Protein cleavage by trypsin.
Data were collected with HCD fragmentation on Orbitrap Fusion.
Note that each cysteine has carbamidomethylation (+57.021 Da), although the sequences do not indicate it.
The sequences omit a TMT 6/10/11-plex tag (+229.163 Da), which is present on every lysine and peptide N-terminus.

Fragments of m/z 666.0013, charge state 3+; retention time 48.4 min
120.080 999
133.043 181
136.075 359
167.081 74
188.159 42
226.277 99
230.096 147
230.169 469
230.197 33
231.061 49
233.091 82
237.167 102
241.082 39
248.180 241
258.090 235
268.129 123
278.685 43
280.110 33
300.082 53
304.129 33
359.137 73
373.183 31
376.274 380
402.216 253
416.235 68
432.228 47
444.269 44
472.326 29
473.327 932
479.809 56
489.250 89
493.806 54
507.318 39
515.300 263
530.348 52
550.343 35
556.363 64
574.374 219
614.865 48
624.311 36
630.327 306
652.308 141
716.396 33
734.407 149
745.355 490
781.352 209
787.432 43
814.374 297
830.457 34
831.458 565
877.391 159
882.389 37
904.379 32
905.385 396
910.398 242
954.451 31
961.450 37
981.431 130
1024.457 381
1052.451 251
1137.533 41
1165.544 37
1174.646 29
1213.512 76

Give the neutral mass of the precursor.
1994.982 Da, the result of (m/z minus 1.00728) times 3.

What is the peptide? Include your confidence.
GDLN(deam)DCFIPCTPK - 0.99

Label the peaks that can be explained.
imm. F: 120.080
y2: 473.327
y5: 831.458
b5: 745.355
cleaved tag: 230.169
b6: 905.385
a7: 1024.457
y1: 376.274
b4: 630.327
b3: 515.300
b2: 402.216
b7: 1052.451
internal PC: 258.090
y3: 574.374
imm. C(cam): 133.043
a6: 877.391
y4: 734.407
internal PC-28: 230.096
y2^2+: 237.167
internal PCT: 359.137
y5^2+: 416.235
y3-18: 556.363
internal N(deam)D: 231.061
y3-18^2+: 278.685
b8: 1165.544
y4-18: 716.396

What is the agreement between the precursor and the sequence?
m/z calculated: 666.0022. Resulting error: -1.3 ppm.

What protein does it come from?
C-1-tetrahydrofolate synthase, cytoplasmic (MTHFD1, P11586), residues 138 to 150.

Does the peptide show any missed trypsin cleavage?
Zero.

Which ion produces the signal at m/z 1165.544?
The peak at m/z 1165.544 belongs to b8, i.e. the first 8 residues (GDLNDCFI), charge 1+.